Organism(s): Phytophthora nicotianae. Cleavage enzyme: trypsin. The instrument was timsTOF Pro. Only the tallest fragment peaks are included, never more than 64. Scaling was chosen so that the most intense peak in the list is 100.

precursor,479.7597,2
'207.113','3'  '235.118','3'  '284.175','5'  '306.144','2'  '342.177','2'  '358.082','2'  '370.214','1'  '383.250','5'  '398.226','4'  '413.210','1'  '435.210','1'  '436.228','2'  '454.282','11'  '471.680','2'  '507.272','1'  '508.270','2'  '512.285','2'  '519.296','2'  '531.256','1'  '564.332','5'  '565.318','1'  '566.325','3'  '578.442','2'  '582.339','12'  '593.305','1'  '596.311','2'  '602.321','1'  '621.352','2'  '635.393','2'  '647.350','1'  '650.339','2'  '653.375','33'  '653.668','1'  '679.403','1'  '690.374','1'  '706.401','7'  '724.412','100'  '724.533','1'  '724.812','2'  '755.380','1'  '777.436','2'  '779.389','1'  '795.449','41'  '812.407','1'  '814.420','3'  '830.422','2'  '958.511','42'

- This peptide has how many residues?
  It has 9 residues.

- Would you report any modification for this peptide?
  No modifications to list.

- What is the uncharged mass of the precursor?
  The neutral mass is 957.505 Da, from (m/z − 1.00728) × 2.

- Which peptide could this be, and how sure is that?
  1. YAAAQAVHK, probability 0.99

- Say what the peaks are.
  284.18 is y2; 454.28 is y4; 582.34 is y5; 653.38 is y6; 724.41 is y7; 795.45 is y8; 398.23 is y8(2+); 306.14 is b3; 812.41 is b8; 565.32 is y5-NH3; 207.11 is a2; 958.51 is precursor; 342.18 is AAAQ internal; 436.23 is QAVH internal

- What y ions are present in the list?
  y2, y4, y5, y6, y7 and y8.

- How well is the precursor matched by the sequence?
  Compared with the calculated m/z (479.7589), the error amounts to +1.7 ppm.

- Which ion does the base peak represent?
  The peak at m/z 724.412 is assigned to y7, which represents the last 7 residues (AAQAVHK), charge 1+.